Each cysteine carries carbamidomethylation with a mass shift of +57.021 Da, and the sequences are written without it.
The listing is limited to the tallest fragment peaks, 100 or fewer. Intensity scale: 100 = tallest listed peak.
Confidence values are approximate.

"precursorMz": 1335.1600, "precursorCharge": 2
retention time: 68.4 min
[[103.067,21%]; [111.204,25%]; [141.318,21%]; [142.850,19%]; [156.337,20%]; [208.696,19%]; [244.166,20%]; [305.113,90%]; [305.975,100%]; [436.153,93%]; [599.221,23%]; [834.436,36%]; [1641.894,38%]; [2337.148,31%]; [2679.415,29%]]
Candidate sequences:
1. [+42.0106]-DFMYVSQDPKDQLLLGPTYATPK, unlikely
Measured neutral mass: 2668.305 Da
Peaks accounted for: 244.166 y2, 305.113 b2, 436.153 b3, 599.221 b4, 834.436 y8

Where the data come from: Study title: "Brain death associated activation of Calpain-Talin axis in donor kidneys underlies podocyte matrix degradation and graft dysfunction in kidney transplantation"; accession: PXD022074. Species sampled: Homo sapiens. Conditions of this sample: run type: fraction series; material: kidney cortex biopsy, pooled; fraction: gel slice 14. The protein sample was treated with trypsin for digestion. Measurements were performed with Q Exactive HF as the instrument.